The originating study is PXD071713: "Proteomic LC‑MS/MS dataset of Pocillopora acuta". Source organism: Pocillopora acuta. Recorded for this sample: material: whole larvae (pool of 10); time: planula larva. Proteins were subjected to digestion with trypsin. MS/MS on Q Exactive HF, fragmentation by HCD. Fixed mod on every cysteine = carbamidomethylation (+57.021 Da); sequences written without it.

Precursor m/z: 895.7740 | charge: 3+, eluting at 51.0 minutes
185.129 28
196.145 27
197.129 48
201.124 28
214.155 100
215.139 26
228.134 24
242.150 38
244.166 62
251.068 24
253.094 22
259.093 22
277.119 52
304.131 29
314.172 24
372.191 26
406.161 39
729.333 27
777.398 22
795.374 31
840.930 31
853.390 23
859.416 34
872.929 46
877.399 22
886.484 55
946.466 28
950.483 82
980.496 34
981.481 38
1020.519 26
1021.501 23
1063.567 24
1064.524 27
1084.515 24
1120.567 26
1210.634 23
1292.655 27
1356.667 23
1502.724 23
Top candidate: QIFEEFFPDQGHFIPYLWM(ox)PK [good, 90%]
Mods: oxidation on M19
Theoretical neutral mass: 2684.2774 Da
Bond coverage: 8 of 20
Peak annotations:
214.16 a2
242.15 b2
244.17 y2
372.19 b3-17
406.16 internal FEE
729.33 b12-18^2
840.93 y14-64^2
872.93 y14^2
886.48 y7-64
946.47 y15^2
950.48 y7
1063.57 y8
1084.52 y17^2
1210.63 y9